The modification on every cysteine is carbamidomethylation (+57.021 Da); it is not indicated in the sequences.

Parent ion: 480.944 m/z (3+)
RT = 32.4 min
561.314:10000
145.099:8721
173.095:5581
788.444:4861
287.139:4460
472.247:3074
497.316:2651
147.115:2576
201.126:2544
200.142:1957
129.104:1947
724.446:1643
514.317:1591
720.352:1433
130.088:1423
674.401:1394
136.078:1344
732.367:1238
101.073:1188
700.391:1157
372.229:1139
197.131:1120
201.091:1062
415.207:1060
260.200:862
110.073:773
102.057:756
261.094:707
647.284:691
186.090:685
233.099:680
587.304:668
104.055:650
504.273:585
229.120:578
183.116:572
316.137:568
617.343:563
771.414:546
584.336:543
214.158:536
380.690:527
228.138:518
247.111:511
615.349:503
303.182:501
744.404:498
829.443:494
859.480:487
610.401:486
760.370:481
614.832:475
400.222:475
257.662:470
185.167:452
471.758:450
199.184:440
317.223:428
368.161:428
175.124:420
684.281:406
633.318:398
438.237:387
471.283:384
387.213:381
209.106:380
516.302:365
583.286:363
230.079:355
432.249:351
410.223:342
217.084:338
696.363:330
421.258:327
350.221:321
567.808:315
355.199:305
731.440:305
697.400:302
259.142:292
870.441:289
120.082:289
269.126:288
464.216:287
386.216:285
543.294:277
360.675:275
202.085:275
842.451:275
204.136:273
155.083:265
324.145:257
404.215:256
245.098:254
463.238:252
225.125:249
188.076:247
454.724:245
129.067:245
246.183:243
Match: VLHAYIETPNRK
How sure: 90%
Alternative assignments: nothing close
Modified residues: none
Matched intensity: 14%
Cleavages seen: 7 of 11
Organism: Carnobacterium maltaromaticum
Precursor neutral mass: 1439.810 Da
Residues whose order the peaks leave open: V1-L2, Y5-I6, P9-R11
Peak labels: immonium E at 102.057, immonium H at 110.073, y1-H2O at 129.104, y1-NH3 at 130.088, immonium Y at 136.078, y1 at 147.115, a2 at 185.167, y4^2 at 257.662, b3 at 350.221, y10^3 at 410.223, b4 at 421.258, y4 at 514.317, y10^2 at 614.832, y5 at 615.349, b6 at 697.400, y6 at 744.404
Apparently also in the isolation window: TANIPM(ox)AVK [z=2] - b2 at 173.095, y2 at 246.183, b3 at 287.139, y3 at 317.223, b4 at 400.222, y5 at 561.314, y6 at 674.401, y7 at 788.444, y8 at 859.480

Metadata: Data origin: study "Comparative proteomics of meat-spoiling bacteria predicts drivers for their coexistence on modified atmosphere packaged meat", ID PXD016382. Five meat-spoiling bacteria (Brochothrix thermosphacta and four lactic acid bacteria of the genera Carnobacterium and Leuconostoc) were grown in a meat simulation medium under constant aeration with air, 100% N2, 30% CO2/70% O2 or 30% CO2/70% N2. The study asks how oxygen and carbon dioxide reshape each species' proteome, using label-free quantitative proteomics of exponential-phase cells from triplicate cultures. Sample conditions: material: bacterial cells; medium: meat simulation medium; time: exponential growth phase. Digestion was done with trypsin. Measured on Q Exactive HF-X (HCD).